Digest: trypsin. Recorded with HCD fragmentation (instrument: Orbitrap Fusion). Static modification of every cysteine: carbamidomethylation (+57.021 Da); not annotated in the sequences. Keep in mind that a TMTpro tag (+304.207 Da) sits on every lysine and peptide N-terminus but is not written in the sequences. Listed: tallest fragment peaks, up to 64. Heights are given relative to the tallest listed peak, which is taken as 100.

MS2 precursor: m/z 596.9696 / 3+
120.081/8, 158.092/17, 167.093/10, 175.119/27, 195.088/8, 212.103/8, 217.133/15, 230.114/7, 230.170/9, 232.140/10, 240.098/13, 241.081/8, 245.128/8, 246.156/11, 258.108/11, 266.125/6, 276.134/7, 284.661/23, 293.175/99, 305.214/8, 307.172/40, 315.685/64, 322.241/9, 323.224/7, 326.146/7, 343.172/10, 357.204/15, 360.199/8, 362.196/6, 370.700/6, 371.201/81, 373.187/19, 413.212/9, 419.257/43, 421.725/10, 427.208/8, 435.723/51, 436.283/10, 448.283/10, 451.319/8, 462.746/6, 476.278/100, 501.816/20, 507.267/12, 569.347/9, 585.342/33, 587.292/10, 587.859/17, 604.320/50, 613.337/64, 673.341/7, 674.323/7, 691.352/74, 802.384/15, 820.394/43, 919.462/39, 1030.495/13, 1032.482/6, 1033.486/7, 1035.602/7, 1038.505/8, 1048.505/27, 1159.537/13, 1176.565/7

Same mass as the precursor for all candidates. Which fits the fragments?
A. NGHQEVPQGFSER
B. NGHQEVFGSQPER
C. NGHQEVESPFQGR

Select C (NGHQEVESPFQGR).

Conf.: firm, 99%
Peaks accounted for:
- 175.119: y1
- 232.140: y2
- 360.199: y3
- 507.267: y4
- 604.320: y5
- 691.352: y6
- 820.394: y7
- 919.462: y8
- 1048.505: y9
- 1176.565: y10
- 419.257: b1
- 476.278: b2
- 613.337: b3
- 307.172: b3^2
- 371.201: b4^2
- 435.723: b5^2
- 158.092: y1-17
- 343.172: y3-17
- 587.292: y5-17
- 673.341: y6-18
- 674.323: y6-17
- 802.384: y7-18
- 1030.495: y9-18
- 1159.537: y10-17
- 362.196: b4-18^2
- 427.208: b5-17^2
- 448.283: a2
- 585.342: a3
- 167.093: internal GH-28
- 195.088: internal GH
- 217.133: internal PF-28
- 230.114: internal QE-28
- 240.098: internal QE-18
- 245.128: internal PF
- 258.108: internal QE
- 266.125: internal HQ
- 276.134: internal FQ
- 373.187: internal PFQ
- 120.081: imm(F)
- 305.214: tag ion